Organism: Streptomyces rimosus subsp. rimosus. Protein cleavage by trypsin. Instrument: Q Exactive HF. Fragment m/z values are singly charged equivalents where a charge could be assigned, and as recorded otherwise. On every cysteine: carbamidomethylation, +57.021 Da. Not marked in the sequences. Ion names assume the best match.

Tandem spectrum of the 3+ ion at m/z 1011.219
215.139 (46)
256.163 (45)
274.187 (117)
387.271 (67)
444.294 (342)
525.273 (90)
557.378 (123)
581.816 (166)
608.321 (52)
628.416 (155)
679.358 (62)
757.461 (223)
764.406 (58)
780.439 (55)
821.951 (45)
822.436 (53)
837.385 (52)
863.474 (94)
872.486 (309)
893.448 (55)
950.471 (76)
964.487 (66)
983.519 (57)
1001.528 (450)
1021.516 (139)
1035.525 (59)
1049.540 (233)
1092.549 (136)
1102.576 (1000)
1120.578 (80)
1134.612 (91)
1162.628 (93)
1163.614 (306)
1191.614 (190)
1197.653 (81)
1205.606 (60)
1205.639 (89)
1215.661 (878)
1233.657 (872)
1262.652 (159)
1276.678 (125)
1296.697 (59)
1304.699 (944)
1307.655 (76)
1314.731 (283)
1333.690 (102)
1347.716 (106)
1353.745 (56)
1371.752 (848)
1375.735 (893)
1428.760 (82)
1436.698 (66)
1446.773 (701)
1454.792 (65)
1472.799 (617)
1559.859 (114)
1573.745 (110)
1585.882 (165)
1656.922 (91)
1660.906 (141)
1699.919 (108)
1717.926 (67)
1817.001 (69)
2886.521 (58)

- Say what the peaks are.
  {"274.19": "y2", "387.27": "y3", "444.29": "y4", "557.38": "y5", "628.42": "y6", "757.46": "y7", "872.49": "y8", "1001.53": "y9", "1102.58": "y10", "1215.66": "y11", "1314.73": "y12", "1371.75": "y13", "1472.80": "y14", "1585.88": "y15", "1656.92": "y16", "764.41": "b9", "863.47": "b10", "1049.54": "b12", "525.27": "b12++", "1162.63": "b13", "581.82": "b13++", "1233.66": "b14", "1304.70": "b15", "1375.74": "b16", "1446.77": "b17", "1559.86": "b18", "780.44": "b18++", "1660.91": "b19", "1717.93": "b20", "1817.00": "b21", "983.52": "y9-H2O", "1197.65": "y11-H2O", "1353.75": "y13-H2O", "1454.79": "y14-H2O", "1428.76": "b17-H2O", "821.95": "b19-H2O++", "1699.92": "b20-H2O", "215.14": "LT internal"}

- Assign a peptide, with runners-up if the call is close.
  1) LVGAAAGHSVGELAAAALTGVLTEDEALGLVR, high

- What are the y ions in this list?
  y2, y3, y4, y5, y6, y7, y8, y9, y10, y11, y12, y13, y14, y15 and y16.

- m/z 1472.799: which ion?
  The annotation at m/z 1472.799 is y14, which stands for the last 14 residues (TGVLTEDEALGLVR), charge 1+.